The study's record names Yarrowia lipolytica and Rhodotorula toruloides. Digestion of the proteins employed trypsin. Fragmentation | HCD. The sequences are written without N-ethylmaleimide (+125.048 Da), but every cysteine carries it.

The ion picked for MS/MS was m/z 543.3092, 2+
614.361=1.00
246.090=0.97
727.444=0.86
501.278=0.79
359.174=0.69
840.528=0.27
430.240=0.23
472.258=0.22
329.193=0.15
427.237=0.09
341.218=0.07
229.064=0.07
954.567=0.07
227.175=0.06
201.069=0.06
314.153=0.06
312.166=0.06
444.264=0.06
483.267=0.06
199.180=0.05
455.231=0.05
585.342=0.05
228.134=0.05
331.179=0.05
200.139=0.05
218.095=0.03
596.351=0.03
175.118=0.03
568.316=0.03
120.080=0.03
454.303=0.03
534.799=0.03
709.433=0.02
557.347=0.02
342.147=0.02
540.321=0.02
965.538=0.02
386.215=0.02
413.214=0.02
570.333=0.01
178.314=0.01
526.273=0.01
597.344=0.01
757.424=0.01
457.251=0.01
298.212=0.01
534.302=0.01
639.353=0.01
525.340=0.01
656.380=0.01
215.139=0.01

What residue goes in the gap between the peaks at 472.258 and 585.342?
Gap: 113.084 | Match: leucine or isoleucine (L/I) | Residue mass: 113.084

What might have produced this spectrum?
MNILIATPGR
Assignment confidence: 0.99
Other candidates: n/a

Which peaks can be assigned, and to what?
m/z 175.118: y1+
m/z 199.180: internal IL-CO
m/z 200.139: internal NI-CO
m/z 218.095: a2+
m/z 227.175: internal IL
m/z 228.134: internal NI
m/z 229.064: b2-NH3+
m/z 246.090: b2+
m/z 298.212: internal LIA
m/z 312.166: y3-NH3+
m/z 329.193: y3+
m/z 331.179: a3+
m/z 341.218: internal NIL
m/z 342.147: b3-NH3+
m/z 359.174: b3+
m/z 413.214: y4-NH3+
m/z 430.240: y4+
m/z 444.264: a4+
m/z 454.303: internal NILI
m/z 455.231: b4-NH3+
m/z 472.258: b4+
m/z 483.267: y5-H2O+
m/z 501.278: y5+
m/z 534.302: p-H2O++
m/z 534.799: p-NH3++
m/z 557.347: a5+
m/z 568.316: b5-NH3+
m/z 585.342: b5+
m/z 596.351: y6-H2O+
m/z 614.361: y6+
m/z 639.353: b6-NH3+
m/z 656.380: b6+
m/z 709.433: y7-H2O+
m/z 727.444: y7+
m/z 757.424: b7+
m/z 840.528: y8+
m/z 954.567: y9+

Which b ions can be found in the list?
b2, b3, b4, b5, b6 and b7.

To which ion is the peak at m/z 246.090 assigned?
What appears at m/z 246.090 is b2+, namely the first 2 residues (MN), charge 1+.